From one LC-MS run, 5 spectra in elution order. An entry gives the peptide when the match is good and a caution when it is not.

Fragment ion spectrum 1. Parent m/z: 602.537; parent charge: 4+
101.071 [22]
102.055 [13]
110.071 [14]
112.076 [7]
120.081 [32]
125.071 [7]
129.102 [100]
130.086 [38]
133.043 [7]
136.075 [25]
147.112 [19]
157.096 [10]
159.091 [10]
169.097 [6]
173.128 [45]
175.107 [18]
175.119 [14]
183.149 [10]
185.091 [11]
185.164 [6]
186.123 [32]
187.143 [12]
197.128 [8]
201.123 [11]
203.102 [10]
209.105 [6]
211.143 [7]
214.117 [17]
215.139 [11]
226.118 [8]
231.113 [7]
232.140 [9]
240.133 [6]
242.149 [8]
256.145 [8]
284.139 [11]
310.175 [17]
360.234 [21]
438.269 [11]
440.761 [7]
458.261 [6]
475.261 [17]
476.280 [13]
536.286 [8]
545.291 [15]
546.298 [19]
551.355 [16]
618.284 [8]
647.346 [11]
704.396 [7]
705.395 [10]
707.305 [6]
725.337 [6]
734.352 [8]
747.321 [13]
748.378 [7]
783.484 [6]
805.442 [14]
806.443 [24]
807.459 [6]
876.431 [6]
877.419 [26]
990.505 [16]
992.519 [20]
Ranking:
- TTQFSC(cam)TLGEKFEETTADGRK with an M+1 precursor | probable
Interpreted peaks:
101.071 [22] [imm. Q]
102.055 [13] [imm. E]
110.071 [14] [none]
112.076 [7] [none]
120.081 [32] [imm. F]
125.071 [7] [none]
129.102 [100] [y(1)-H2O]
130.086 [38] [y(1)-NH3]
133.043 [7] [imm. C(cam)]
136.075 [25] [none]
147.112 [19] [y(1)]
157.096 [10] [none]
159.091 [10] [y(4)+++]
169.097 [6] [none]
173.128 [45] [none]
175.107 [18] [a(2)]
175.119 [14] [none]
183.149 [10] [none]
185.091 [11] [b(2)-H2O]
185.164 [6] [none]
186.123 [32] [none]
187.143 [12] [none]
197.128 [8] [none]
201.123 [11] [none]
203.102 [10] [b(2)]
209.105 [6] [none]
211.143 [7] [none]
214.117 [17] [none]
215.139 [11] [none]
226.118 [8] [none]
231.113 [7] [none]
232.140 [9] [none]
240.133 [6] [none]
242.149 [8] [none]
256.145 [8] [none]
284.139 [11] [none]
310.175 [17] [none]
360.234 [21] [y(3)]
438.269 [11] [none]
440.761 [7] [none]
458.261 [6] [none]
475.261 [17] [y(4)]
476.280 [13] [none]
536.286 [8] [none]
545.291 [15] [none]
546.298 [19] [y(5)]
551.355 [16] [none]
618.284 [8] [b(11)-H2O++]
647.346 [11] [y(6)]
704.396 [7] [none]
705.395 [10] [none]
707.305 [6] [none]
725.337 [6] [none]
734.352 [8] [y(13)++]
747.321 [13] [none]
748.378 [7] [none]
783.484 [6] [none]
805.442 [14] [none]
806.443 [24] [none]
807.459 [6] [none]
876.431 [6] [none]
877.419 [26] [none]
990.505 [16] [none]
992.519 [20] [none]

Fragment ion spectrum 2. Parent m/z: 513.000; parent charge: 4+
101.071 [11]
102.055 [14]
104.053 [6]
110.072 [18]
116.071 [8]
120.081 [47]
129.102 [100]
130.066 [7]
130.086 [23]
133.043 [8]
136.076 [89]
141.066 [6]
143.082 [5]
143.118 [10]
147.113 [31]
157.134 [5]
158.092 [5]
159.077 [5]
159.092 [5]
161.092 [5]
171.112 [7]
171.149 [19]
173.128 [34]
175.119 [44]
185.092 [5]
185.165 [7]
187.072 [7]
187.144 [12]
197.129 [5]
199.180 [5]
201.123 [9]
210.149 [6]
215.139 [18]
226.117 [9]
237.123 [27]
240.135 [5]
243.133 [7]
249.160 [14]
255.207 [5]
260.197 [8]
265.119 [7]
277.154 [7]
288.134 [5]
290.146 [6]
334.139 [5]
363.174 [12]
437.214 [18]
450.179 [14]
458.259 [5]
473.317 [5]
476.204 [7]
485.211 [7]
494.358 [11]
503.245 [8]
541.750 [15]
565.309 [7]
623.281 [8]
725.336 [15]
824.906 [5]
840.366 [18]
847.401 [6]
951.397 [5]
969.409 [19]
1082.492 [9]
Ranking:
- ADKSTLSTYLEDC(cam)KFDR | probable
Interpreted peaks:
101.071 [11] [none]
102.055 [14] [imm. E]
104.053 [6] [none]
110.072 [18] [none]
116.071 [8] [none]
120.081 [47] [imm. F]
129.102 [100] [none]
130.066 [7] [none]
130.086 [23] [none]
133.043 [8] [imm. C(cam)]
136.076 [89] [imm. Y]
141.066 [6] [none]
143.082 [5] [none]
143.118 [10] [none]
147.113 [31] [none]
157.134 [5] [none]
158.092 [5] [y(1)-NH3]
159.077 [5] [a(2)]
159.092 [5] [none]
161.092 [5] [none]
171.112 [7] [none]
171.149 [19] [none]
173.128 [34] [none]
175.119 [44] [y(1)]
185.092 [5] [none]
185.165 [7] [none]
187.072 [7] [b(2)]
187.144 [12] [none]
197.129 [5] [none]
199.180 [5] [none]
201.123 [9] [none]
210.149 [6] [none]
215.139 [18] [none]
226.117 [9] [none]
237.123 [27] [none]
240.135 [5] [none]
243.133 [7] [none]
249.160 [14] [none]
255.207 [5] [none]
260.197 [8] [none]
265.119 [7] [none]
277.154 [7] [none]
288.134 [5] [none]
290.146 [6] [y(2)]
334.139 [5] [none]
363.174 [12] [y(5)++]
437.214 [18] [y(3)]
450.179 [14] [none]
458.259 [5] [none]
473.317 [5] [none]
476.204 [7] [y(7)-H2O++]
485.211 [7] [y(7)++]
494.358 [11] [none]
503.245 [8] [b(5)]
541.750 [15] [y(8)++]
565.309 [7] [y(4)]
623.281 [8] [y(9)++]
725.336 [15] [y(5)]
824.906 [5] [none]
840.366 [18] [y(6)]
847.401 [6] [none]
951.397 [5] [y(7)-H2O]
969.409 [19] [y(7)]
1082.492 [9] [y(8)]

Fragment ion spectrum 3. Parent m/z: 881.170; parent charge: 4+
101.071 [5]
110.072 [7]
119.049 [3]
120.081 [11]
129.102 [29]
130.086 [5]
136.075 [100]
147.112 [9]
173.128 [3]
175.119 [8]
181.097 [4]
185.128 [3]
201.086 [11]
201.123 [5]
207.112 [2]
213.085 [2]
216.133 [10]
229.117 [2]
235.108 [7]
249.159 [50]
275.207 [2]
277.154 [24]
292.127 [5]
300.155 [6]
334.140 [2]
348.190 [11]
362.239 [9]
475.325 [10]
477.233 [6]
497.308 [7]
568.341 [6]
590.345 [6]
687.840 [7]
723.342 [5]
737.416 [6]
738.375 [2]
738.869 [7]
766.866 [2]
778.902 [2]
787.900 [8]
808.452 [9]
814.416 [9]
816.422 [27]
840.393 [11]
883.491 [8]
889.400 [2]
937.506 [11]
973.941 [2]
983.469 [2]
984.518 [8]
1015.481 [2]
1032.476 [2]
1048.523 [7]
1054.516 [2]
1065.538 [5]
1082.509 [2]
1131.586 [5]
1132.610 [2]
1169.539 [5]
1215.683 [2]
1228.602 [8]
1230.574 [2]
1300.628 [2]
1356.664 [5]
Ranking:
- YLAEVAC(cam)GDDRKQTIDNSQGAYQEAFDISKK with an M+1 precursor | uncertain
- YLAEVAC(cam)GDDRKQTIDN(deam)SQGAYQEAFDISKK | outside chance
- YLAEVAC(cam)GDDRKQ(deam)TIDNSQGAYQEAFDISKK | outside chance
- YLAEVAC(cam)GDDRKQTIDNSQ(deam)GAYQEAFDISKK | outside chance
Interpreted peaks (first sequence):
101.071 [5] [imm. Q]
110.072 [7] [none]
119.049 [3] [none]
120.081 [11] [imm. F]
129.102 [29] [y(1)-H2O]
130.086 [5] [y(1)-NH3]
136.075 [100] [imm. Y]
147.112 [9] [y(1)]
173.128 [3] [internal-IS-CO]
175.119 [8] [none]
181.097 [4] [none]
185.128 [3] [internal-LA]
201.086 [11] [internal-AE]
201.123 [5] [internal-IS]
207.112 [2] [internal-AY-CO]
213.085 [2] [none]
216.133 [10] [internal-SK]
229.117 [2] [internal-EV]
235.108 [7] [internal-AY]
249.159 [50] [a(2)]
275.207 [2] [y(2)]
277.154 [24] [b(2)]
292.127 [5] [internal-YQ]
300.155 [6] [internal-AEV]
334.140 [2] [internal-AFD]
348.190 [11] [b(3)]
362.239 [9] [y(3)]
475.325 [10] [y(4)]
477.233 [6] [b(4)]
497.308 [7] [none]
568.341 [6] [none]
590.345 [6] [y(5)]
687.840 [7] [none]
723.342 [5] [none]
737.416 [6] [y(6)]
738.375 [2] [none]
738.869 [7] [none]
766.866 [2] [none]
778.902 [2] [none]
787.900 [8] [none]
808.452 [9] [y(7)]
814.416 [9] [none]
816.422 [27] [none]
840.393 [11] [none]
883.491 [8] [none]
889.400 [2] [none]
937.506 [11] [y(8)]
973.941 [2] [none]
983.469 [2] [none]
984.518 [8] [none]
1015.481 [2] [y(27)+++]
1032.476 [2] [none]
1048.523 [7] [y(9)-NH3]
1054.516 [2] [none]
1065.538 [5] [y(9)]
1082.509 [2] [none]
1131.586 [5] [none]
1132.610 [2] [none]
1169.539 [5] [none]
1215.683 [2] [none]
1228.602 [8] [y(10)]
1230.574 [2] [none]
1300.628 [2] [none]
1356.664 [5] [y(12)]

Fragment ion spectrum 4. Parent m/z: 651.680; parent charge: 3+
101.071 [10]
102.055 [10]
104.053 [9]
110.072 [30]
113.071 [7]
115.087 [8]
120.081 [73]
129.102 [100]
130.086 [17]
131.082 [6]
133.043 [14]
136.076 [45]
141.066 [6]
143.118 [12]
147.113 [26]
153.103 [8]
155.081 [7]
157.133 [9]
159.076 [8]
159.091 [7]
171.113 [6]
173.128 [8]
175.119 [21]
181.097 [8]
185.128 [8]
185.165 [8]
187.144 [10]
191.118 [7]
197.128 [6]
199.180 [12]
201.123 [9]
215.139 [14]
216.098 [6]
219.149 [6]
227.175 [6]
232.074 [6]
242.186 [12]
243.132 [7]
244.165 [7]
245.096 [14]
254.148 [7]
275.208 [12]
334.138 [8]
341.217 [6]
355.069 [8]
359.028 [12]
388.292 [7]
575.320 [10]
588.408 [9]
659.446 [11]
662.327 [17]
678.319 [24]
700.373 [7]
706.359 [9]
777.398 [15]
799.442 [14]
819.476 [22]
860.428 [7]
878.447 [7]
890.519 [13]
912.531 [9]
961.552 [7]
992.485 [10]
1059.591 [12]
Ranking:
- KLAFDMATNAAC(cam)ASLLKK | secure
Interpreted peaks:
101.071 [10] [none]
102.055 [10] [none]
104.053 [9] [imm. M]
110.072 [30] [none]
113.071 [7] [none]
115.087 [8] [none]
120.081 [73] [imm. F]
129.102 [100] [y(1)-H2O]
130.086 [17] [y(1)-NH3]
131.082 [6] [none]
133.043 [14] [imm. C(cam)]
136.076 [45] [none]
141.066 [6] [none]
143.118 [12] [none]
147.113 [26] [y(1)]
153.103 [8] [none]
155.081 [7] [none]
157.133 [9] [none]
159.076 [8] [none]
159.091 [7] [none]
171.113 [6] [none]
173.128 [8] [none]
175.119 [21] [none]
181.097 [8] [none]
185.128 [8] [none]
185.165 [8] [none]
187.144 [10] [none]
191.118 [7] [none]
197.128 [6] [none]
199.180 [12] [none]
201.123 [9] [none]
215.139 [14] [none]
216.098 [6] [none]
219.149 [6] [none]
227.175 [6] [none]
232.074 [6] [none]
242.186 [12] [b(2)]
243.132 [7] [none]
244.165 [7] [none]
245.096 [14] [none]
254.148 [7] [none]
275.208 [12] [y(2)]
334.138 [8] [internal-AFD]
341.217 [6] [none]
355.069 [8] [none]
359.028 [12] [none]
388.292 [7] [y(3)]
575.320 [10] [b(5)]
588.408 [9] [y(5)]
659.446 [11] [y(6)]
662.327 [17] [none]
678.319 [24] [none]
700.373 [7] [none]
706.359 [9] [b(6)]
777.398 [15] [b(7)]
799.442 [14] [none]
819.476 [22] [y(7)]
860.428 [7] [b(8)-H2O]
878.447 [7] [b(8)]
890.519 [13] [y(8)]
912.531 [9] [none]
961.552 [7] [y(9)]
992.485 [10] [b(9)]
1059.591 [12] [none]

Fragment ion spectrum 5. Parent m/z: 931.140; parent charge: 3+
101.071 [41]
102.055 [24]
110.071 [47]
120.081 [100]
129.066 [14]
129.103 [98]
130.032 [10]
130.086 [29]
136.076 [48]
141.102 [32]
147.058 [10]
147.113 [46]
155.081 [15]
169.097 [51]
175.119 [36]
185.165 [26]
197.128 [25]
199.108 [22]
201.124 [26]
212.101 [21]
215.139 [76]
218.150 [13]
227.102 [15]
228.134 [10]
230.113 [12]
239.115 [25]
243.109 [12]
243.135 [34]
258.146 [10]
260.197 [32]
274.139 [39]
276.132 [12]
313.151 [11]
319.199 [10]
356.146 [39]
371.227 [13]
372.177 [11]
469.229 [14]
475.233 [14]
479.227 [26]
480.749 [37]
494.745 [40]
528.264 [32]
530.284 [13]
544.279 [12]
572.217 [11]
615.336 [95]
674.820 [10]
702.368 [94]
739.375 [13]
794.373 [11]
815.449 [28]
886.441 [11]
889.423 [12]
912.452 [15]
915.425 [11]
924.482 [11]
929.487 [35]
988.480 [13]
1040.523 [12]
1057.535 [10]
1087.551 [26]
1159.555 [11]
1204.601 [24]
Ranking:
- VDKDRQM(ox)VVLEEEFQNISPEELK | probable
Interpreted peaks:
101.071 [41] [imm. Q]
102.055 [24] [imm. E]
110.071 [47] [none]
120.081 [100] [imm. F]
129.066 [14] [none]
129.103 [98] [y(1)-H2O]
130.032 [10] [none]
130.086 [29] [y(1)-NH3]
136.076 [48] [none]
141.102 [32] [none]
147.058 [10] [none]
147.113 [46] [y(1)]
155.081 [15] [none]
169.097 [51] [none]
175.119 [36] [none]
185.165 [26] [none]
197.128 [25] [none]
199.108 [22] [none]
201.124 [26] [none]
212.101 [21] [none]
215.139 [76] [none]
218.150 [13] [none]
227.102 [15] [none]
228.134 [10] [none]
230.113 [12] [none]
239.115 [25] [none]
243.109 [12] [none]
243.135 [34] [none]
258.146 [10] [none]
260.197 [32] [y(2)]
274.139 [39] [none]
276.132 [12] [none]
313.151 [11] [none]
319.199 [10] [none]
356.146 [39] [internal-PEE]
371.227 [13] [y(3)-H2O]
372.177 [11] [internal-LEE]
469.229 [14] [internal-PEEL]
475.233 [14] [none]
479.227 [26] [none]
480.749 [37] [none]
494.745 [40] [b(8)++]
528.264 [32] [none]
530.284 [13] [none]
544.279 [12] [b(9)++]
572.217 [11] [none]
615.336 [95] [y(5)]
674.820 [10] [none]
702.368 [94] [y(6)]
739.375 [13] [none]
794.373 [11] [b(13)++]
815.449 [28] [y(7)]
886.441 [11] [none]
889.423 [12] [b(7)]
912.452 [15] [y(8)-NH3]
915.425 [11] [none]
924.482 [11] [b(8)-CH4SO]
929.487 [35] [y(8)]
988.480 [13] [b(8)]
1040.523 [12] [y(9)-NH3]
1057.535 [10] [y(9)]
1087.551 [26] [b(9)]
1159.555 [11] [none]
1204.601 [24] [y(10)]

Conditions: The sample is from Homo sapiens. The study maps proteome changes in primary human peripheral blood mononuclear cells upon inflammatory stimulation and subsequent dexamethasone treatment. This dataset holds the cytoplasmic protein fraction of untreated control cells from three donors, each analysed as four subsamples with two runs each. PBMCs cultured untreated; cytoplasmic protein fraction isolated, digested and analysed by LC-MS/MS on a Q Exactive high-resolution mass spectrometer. Cleaved with trypsin. Method used for fragmentation: HCD.